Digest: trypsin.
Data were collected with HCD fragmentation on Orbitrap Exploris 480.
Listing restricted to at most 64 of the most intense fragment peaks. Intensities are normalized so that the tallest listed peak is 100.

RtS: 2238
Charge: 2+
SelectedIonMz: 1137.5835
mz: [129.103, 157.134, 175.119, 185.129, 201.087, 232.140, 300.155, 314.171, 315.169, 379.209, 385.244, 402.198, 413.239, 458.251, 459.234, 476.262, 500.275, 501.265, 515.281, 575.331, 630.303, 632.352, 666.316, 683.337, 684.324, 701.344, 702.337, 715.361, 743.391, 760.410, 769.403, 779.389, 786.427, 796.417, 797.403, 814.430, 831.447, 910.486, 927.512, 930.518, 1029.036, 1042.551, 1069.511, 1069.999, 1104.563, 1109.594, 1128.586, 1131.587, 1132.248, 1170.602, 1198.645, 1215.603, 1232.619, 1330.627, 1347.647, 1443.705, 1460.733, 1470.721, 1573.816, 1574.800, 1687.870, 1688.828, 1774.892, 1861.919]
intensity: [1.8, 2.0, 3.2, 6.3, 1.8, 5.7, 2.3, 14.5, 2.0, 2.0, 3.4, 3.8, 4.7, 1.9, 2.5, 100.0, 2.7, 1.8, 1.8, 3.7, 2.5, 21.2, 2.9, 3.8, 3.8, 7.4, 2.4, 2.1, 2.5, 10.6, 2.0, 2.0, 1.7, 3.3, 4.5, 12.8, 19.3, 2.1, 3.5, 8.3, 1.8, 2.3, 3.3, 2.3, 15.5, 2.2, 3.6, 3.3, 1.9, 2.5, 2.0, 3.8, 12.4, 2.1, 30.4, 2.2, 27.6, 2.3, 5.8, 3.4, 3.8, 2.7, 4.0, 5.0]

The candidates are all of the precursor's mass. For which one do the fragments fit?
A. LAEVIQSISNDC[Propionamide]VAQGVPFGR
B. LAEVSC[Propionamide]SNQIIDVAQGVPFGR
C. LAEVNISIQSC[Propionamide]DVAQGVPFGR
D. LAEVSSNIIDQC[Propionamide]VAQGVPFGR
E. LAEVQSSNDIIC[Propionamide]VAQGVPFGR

D; LAEVSSNIIDQC[Propionamide]VAQGVPFGR.

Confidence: 90%
Peak identities:
y1	175.119
y2	232.140
y3	379.209
y4	476.262
y5	575.331
y6	632.352
y7	760.410
y8	831.447
y9	930.518
y10	1104.563
y11	1232.619
y12	1347.647
y13	1460.733
y14	1573.816
y15	1687.870
y16	1774.892
y17	1861.919
b2	185.129
b3	314.171
b4	413.239
b5	500.275
b7	701.344
b8	814.430
b9	927.512
b11	1170.602
b13	1443.705
y4-H2O	458.251
y4-NH3	459.234
y11-NH3	1215.603
y12-NH3	1330.627
b7-H2O	683.337
b7-NH3	684.324
b8-H2O	796.417
b8-NH3	797.403
b9-NH3	910.486
a2	157.134
a4	385.244
precursor-H2O++	1128.586
int(AE)	201.087
int(AEV)	300.155
int(SNI)	315.169
int(SSNI)	402.198